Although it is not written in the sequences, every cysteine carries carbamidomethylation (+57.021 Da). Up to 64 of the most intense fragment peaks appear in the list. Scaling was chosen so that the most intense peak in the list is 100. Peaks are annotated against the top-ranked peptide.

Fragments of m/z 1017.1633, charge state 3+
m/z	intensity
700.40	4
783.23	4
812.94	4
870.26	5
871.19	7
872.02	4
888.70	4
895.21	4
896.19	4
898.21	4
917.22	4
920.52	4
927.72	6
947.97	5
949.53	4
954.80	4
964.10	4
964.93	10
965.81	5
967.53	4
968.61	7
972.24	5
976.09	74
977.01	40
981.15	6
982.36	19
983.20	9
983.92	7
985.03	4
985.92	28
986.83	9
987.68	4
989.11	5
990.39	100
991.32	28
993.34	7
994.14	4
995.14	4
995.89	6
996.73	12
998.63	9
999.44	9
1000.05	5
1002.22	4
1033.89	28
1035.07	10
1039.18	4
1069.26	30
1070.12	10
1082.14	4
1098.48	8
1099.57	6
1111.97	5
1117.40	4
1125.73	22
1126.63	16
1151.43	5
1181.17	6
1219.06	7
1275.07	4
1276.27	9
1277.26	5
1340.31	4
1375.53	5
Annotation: 976.09 is y19^2+ | 1033.89 is y20^2+ | 1069.26 is y21^2+ | 1219.06 is y23^2+ | 1276.27 is y24^2+ | 1340.31 is y25^2+ | 1098.48 is b10 | 1099.57 is b10 M+1
Interpretation: IDAAQNWLADPN[Deamidated]GGPEGEEQIRGALAEAR, probability 0.25; IDAAQN[Deamidated]WLADPNGGPEGEEQIRGALAEAR, probability 0.10; another sequence or form, probability 0.65

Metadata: Enzyme: trypsin. The method of fragmentation was CID. Fragment m/z values are accurate only to about 0.5.